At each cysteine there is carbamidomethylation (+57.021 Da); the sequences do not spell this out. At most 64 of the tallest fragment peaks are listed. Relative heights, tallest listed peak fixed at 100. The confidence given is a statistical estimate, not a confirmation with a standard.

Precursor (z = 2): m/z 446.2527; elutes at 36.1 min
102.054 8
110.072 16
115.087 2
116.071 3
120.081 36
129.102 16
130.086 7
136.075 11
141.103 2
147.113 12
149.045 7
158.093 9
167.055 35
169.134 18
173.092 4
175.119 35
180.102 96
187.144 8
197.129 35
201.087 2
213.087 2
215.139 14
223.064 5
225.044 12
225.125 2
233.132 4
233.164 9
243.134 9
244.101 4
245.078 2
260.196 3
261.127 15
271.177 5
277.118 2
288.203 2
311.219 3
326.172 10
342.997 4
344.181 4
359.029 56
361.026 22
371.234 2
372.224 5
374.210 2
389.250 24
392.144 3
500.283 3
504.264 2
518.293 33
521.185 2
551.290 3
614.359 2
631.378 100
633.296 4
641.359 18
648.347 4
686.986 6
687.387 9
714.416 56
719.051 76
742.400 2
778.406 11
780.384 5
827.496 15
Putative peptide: LM[+15.9949]LETLR
Probability: 99%
Calculated monoisotopic mass: 890.4895 Da
Cleavages seen: 6 of 6
Residues the ladder does not order: none
Peak annotations: 175.12 [y1 +R]; 288.20 [y2 +L]; 389.25 [y3 +T]; 518.29 [y4 +E]; 631.38 [y5 +L]; 778.41 [y6 +M[+15.9949]]; 261.13 [b2 +LM[+15.9949]]; 374.21 [b3 +L]; 158.09 [y1-NH3]; 271.18 [y2-NH3]; 372.22 [y3-NH3]; 500.28 [y4-H2O]; 614.36 [y5-NH3]; 714.42 [y6-CH4SO]; 197.13 [b2-CH4SO]; 233.13 [a2]; 326.17 [int LET-H2O]; 344.18 [int LET]; 102.05 [immonium E]

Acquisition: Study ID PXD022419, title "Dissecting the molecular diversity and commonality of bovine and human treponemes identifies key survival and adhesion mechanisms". Experimental condition: organism: Treponema pedis; material: cell pellet. Protein cleavage by trypsin. Note that the instrument was Q Exactive.